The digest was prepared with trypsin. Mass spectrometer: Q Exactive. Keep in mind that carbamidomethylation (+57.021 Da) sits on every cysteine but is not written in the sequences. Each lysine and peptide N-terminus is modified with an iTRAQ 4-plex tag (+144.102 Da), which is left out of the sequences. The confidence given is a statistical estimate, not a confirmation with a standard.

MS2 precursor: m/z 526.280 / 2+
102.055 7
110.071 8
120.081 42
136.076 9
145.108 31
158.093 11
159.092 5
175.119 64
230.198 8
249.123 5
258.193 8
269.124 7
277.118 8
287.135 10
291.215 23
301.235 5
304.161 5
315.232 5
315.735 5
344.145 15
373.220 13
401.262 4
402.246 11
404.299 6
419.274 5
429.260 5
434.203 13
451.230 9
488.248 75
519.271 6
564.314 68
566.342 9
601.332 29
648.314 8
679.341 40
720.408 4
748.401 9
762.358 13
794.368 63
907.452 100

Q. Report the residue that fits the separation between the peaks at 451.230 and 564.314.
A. The gap is 113.084, which matches leucine or isoleucine (L/I), residue mass 113.084.

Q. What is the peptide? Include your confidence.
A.
#1 IDDIFER | 0.85
#2 IDDLFER | 0.15

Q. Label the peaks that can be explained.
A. imm. E at 102.055, imm. F at 120.081, whole tag at 145.108, y1-NH3+ at 158.093, y1+ at 175.119, a1+ at 230.198, int(FE-CO) at 249.123, b1+ at 258.193, int(FE) at 277.118, y2-NH3+ at 287.135, y2+ at 304.161, int(DDI) at 344.145, b2+ at 373.220, y3-NH3+ at 434.203, y3+ at 451.230, b3+ at 488.248, y4+ at 564.314, b4+ at 601.332, y5+ at 679.341, a5+ at 720.408, b5+ at 748.401, y6+ at 794.368